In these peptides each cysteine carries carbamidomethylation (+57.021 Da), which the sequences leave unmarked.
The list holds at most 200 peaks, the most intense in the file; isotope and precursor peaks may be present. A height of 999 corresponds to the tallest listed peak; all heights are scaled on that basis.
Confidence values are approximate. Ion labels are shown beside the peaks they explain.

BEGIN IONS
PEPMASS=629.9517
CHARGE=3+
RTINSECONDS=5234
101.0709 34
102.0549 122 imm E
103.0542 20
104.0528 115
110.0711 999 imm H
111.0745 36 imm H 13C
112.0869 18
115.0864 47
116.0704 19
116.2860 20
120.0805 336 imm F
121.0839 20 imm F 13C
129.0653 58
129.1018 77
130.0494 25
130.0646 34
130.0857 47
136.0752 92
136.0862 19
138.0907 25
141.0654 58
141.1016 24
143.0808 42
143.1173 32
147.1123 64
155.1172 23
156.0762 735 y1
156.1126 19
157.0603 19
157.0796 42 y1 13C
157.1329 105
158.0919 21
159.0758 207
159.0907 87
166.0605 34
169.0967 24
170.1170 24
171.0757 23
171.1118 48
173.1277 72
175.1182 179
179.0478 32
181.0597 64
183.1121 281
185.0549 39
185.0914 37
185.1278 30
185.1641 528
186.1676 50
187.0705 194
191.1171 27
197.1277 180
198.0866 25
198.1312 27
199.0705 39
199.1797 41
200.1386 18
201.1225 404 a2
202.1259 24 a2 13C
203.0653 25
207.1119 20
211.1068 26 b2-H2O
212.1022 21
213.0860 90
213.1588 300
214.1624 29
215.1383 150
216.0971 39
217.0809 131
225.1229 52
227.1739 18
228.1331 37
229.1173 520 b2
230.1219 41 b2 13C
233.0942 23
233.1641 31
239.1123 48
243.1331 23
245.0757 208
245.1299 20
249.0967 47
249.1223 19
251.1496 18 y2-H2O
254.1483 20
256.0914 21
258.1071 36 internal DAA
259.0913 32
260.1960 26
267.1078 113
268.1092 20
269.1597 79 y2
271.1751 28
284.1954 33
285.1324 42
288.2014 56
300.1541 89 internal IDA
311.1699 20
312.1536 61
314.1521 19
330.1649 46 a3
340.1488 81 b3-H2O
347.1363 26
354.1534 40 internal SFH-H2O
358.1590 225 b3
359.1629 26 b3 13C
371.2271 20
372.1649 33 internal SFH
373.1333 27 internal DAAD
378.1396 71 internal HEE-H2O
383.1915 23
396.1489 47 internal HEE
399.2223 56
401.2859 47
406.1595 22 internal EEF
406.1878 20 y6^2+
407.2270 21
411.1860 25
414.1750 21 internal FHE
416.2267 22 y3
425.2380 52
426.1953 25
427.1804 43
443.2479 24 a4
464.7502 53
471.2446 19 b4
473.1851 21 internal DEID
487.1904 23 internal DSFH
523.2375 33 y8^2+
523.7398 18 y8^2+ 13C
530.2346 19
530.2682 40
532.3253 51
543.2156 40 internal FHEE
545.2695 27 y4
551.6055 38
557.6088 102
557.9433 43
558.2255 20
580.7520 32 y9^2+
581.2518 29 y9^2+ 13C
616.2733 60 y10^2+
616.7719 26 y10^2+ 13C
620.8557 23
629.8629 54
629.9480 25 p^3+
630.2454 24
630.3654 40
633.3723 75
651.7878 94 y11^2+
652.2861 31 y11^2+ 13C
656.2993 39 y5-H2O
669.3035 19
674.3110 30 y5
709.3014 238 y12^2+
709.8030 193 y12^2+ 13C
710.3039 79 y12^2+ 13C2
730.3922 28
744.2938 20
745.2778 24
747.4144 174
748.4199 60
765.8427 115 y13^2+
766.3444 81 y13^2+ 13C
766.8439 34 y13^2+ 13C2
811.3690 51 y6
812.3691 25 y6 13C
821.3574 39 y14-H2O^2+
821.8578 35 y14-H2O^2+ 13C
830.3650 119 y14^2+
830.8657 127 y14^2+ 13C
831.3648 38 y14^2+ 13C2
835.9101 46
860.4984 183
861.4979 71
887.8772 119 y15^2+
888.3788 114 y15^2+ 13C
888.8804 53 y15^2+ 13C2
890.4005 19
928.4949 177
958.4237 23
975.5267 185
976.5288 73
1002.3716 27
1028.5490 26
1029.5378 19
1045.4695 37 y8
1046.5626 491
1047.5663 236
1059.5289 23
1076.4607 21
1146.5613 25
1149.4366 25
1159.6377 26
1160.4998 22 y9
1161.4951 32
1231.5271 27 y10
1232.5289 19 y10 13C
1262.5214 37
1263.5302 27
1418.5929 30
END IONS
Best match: LDEIDAADSFHEEFLH (99%)
Chemical formula: C84H118N20O30
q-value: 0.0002
Protein's organism: Brugia malayi
Observed mass: 1886.833 Da
Residues the ladder does not order: S9-F10

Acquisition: The sample material stems from Brugia malayi. Conditions of this sample: material: microfilariae; time: microfilariae; treatment: PNGase F deglycosylation in 18O water; extract: total tryptic peptides (no enrichment). Cleaved with trypsin. These are HCD spectra acquired on Q Exactive.